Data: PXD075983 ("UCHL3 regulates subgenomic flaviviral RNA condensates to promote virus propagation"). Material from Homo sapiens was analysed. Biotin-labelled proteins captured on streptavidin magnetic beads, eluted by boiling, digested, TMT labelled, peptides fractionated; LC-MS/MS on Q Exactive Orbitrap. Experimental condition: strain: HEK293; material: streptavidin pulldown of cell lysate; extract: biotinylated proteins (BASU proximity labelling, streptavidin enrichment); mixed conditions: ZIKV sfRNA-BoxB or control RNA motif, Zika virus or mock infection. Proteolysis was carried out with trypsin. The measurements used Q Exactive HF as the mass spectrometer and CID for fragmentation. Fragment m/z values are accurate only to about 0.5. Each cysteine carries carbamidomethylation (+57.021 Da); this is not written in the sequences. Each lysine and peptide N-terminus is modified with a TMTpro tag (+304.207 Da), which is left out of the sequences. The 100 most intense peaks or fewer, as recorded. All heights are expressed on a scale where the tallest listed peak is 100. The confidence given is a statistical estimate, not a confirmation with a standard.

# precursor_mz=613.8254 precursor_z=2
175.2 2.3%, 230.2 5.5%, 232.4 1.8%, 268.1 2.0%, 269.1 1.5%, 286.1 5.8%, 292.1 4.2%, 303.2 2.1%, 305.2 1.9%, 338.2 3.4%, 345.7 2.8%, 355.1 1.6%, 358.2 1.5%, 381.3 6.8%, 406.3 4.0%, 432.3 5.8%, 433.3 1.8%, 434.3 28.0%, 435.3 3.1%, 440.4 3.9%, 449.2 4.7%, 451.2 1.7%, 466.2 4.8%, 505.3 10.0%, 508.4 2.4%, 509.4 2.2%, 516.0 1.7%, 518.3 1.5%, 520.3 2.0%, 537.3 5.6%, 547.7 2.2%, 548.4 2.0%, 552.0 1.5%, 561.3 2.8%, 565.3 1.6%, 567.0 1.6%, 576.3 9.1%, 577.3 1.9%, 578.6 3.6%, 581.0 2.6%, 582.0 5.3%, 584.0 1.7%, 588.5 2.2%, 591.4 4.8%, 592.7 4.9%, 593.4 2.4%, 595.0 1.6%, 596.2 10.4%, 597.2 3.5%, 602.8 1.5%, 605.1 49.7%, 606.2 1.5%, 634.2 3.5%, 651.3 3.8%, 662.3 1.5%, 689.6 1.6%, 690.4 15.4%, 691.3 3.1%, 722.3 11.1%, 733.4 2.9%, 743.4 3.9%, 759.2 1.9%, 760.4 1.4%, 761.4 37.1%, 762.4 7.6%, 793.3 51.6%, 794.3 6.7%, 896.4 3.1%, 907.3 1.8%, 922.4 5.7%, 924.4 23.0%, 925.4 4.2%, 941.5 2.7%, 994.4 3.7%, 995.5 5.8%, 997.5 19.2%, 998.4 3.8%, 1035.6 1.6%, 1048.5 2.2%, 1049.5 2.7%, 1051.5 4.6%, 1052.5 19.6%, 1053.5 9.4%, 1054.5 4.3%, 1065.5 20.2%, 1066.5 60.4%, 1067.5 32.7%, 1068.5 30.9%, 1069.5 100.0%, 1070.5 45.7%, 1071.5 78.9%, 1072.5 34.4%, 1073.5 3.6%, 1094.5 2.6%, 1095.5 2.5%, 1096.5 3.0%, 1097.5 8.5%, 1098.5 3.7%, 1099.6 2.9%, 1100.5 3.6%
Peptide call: EAANAYQR (99%)
Chemical formula: C46[13C]7H84N14[15N]2O17
Monoisotopic mass: 1225.6376 Da
Mass error: -1.1 ppm
Protein match: Superkiller complex protein 3 (SKIC3, Q6PGP7)
Protein positions: 998-1005
Organism: Homo sapiens
Observed mass: 1225.636 Da
Peak labels:
- 175.2: y1 +R
- 303.2: y2 +Q
- 466.2: y3 +Y
- 537.3: y4 +A
- 651.3: y5 +N
- 722.3: y6 +A
- 793.3: y7 +A
- 434.3: b1 +E
- 505.3: b2 +A
- 576.3: b3 +A
- 690.4: b4 +N
- 761.4: b5 +A
- 924.4: b6 +Y
- 1052.5: b7 +Q
- 286.1: y2-NH3
- 449.2: y3-NH3
- 520.3: y4-NH3
- 743.4: b5-H2O
- 406.3: a1
- 548.4: a3
- 733.4: a5
- 896.4: a6
- 605.1: prec-H2O²⁺
- 435.3: b1 13C
- 577.3: b3 13C
- 691.3: b4 13C
- 762.4: b5 13C
- 794.3: y7 13C
- 925.4: b6 13C
- 1053.5: b7 13C